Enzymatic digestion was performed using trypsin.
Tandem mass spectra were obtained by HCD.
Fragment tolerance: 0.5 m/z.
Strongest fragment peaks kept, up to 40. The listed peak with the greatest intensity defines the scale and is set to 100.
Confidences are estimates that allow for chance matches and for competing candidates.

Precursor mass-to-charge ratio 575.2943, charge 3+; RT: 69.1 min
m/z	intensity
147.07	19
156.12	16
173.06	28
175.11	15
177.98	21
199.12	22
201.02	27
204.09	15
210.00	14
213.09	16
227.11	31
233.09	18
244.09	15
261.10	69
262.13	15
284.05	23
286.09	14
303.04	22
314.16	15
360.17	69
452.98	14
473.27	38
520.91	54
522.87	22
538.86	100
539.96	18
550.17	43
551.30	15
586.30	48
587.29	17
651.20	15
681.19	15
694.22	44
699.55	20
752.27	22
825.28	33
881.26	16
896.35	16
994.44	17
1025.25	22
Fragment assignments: y1 at 147.07 | y2 at 204.09 | y3 at 261.10 | y4 at 360.17 | y5 at 473.27 | y6 at 586.30 | y7 at 699.55 | b6 at 694.22 | b7 at 825.28 | b8 at 896.35 | b9 at 1025.25 | y3-NH3 at 244.09 | y6 isotope at 587.29
Candidate: [Carbamyl]-TPHAEDMAELIIVGGK (very low)